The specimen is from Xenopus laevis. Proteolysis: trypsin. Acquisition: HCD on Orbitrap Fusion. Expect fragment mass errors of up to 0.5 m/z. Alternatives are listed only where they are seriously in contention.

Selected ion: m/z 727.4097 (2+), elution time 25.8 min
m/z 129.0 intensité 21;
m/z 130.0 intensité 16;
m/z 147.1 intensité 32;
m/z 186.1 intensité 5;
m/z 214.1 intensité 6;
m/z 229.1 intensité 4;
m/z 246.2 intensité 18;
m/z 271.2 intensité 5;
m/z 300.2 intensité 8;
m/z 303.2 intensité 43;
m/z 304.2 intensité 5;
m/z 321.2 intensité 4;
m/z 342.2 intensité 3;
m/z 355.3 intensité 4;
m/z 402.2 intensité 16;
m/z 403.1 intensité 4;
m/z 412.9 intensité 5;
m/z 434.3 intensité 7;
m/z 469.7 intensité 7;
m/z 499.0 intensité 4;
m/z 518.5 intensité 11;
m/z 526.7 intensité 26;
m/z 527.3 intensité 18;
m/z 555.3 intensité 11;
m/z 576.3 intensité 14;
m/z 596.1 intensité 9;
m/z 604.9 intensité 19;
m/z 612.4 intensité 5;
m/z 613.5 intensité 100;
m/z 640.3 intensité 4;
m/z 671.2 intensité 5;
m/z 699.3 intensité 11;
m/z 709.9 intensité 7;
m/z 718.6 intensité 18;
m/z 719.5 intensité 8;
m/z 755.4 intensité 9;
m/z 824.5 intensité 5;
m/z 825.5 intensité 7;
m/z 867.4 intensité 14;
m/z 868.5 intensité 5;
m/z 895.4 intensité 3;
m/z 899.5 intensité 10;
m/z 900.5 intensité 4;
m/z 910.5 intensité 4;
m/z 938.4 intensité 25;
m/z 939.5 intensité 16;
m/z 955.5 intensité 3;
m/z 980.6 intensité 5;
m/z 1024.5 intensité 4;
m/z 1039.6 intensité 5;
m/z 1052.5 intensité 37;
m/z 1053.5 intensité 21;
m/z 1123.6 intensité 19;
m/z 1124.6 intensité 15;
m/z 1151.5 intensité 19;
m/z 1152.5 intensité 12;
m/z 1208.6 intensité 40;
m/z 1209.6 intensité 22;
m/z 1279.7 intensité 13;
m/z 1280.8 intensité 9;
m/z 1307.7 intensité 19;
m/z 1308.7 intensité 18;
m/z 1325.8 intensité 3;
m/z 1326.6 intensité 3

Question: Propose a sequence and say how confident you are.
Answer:
* LDAVRGSPAANVGVK, 0.99

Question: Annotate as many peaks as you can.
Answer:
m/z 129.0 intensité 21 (y1-H2O+);
m/z 130.0 intensité 16 (?);
m/z 147.1 intensité 32 (y1+);
m/z 186.1 intensité 5 (?);
m/z 214.1 intensité 6 (?);
m/z 229.1 intensité 4 (?);
m/z 246.2 intensité 18 (y2+);
m/z 271.2 intensité 5 (?);
m/z 300.2 intensité 8 (b3+);
m/z 303.2 intensité 43 (y3+);
m/z 304.2 intensité 5 (?);
m/z 321.2 intensité 4 (?);
m/z 342.2 intensité 3 (?);
m/z 355.3 intensité 4 (?);
m/z 402.2 intensité 16 (y4+);
m/z 403.1 intensité 4 (y4+ M+1);
m/z 412.9 intensité 5 (?);
m/z 434.3 intensité 7 (b9++);
m/z 469.7 intensité 7 (?);
m/z 499.0 intensité 4 (?);
m/z 518.5 intensité 11 (?);
m/z 526.7 intensité 26 (?);
m/z 527.3 intensité 18 (a5+);
m/z 555.3 intensité 11 (b5+);
m/z 576.3 intensité 14 (b12++);
m/z 596.1 intensité 9 (?);
m/z 604.9 intensité 19 (?);
m/z 612.4 intensité 5 (b6+);
m/z 613.5 intensité 100 (y13++);
m/z 640.3 intensité 4 (y7-H2O+);
m/z 671.2 intensité 5 (?);
m/z 699.3 intensité 11 (b7+);
m/z 709.9 intensité 7 (?);
m/z 718.6 intensité 18 (precursor-H2O++);
m/z 719.5 intensité 8 (?);
m/z 755.4 intensité 9 (y8+);
m/z 824.5 intensité 5 (y9-H2O+);
m/z 825.5 intensité 7 (y9-NH3+);
m/z 867.4 intensité 14 (b9+);
m/z 868.5 intensité 5 (b9+ M+1);
m/z 895.4 intensité 3 (?);
m/z 899.5 intensité 10 (y10+);
m/z 900.5 intensité 4 (y10+ M+1);
m/z 910.5 intensité 4 (a10+);
m/z 938.4 intensité 25 (b10+);
m/z 939.5 intensité 16 (b10+ M+1);
m/z 955.5 intensité 3 (?);
m/z 980.6 intensité 5 (?);
m/z 1024.5 intensité 4 (a11+);
m/z 1039.6 intensité 5 (?);
m/z 1052.5 intensité 37 (b11+);
m/z 1053.5 intensité 21 (b11+ M+1);
m/z 1123.6 intensité 19 (a12+);
m/z 1124.6 intensité 15 (?);
m/z 1151.5 intensité 19 (b12+);
m/z 1152.5 intensité 12 (b12+ M+1);
m/z 1208.6 intensité 40 (b13+);
m/z 1209.6 intensité 22 (b13+ M+1);
m/z 1279.7 intensité 13 (a14+);
m/z 1280.8 intensité 9 (?);
m/z 1307.7 intensité 19 (b14+);
m/z 1308.7 intensité 18 (b14+ M+1);
m/z 1325.8 intensité 3 (?);
m/z 1326.6 intensité 3 (?)

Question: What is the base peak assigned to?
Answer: At m/z 613.5: y13++, corresponding to the last 13 residues (AVRGSPAANVGVK), charge 2+.

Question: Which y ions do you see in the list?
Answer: y1, y2, y3, y4, y8, y10 and y13.

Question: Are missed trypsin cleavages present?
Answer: No cut occurred after R5, so the count is 1.

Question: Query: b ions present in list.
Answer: b3, b5, b6, b7, b9, b10, b11, b12, b13 and b14.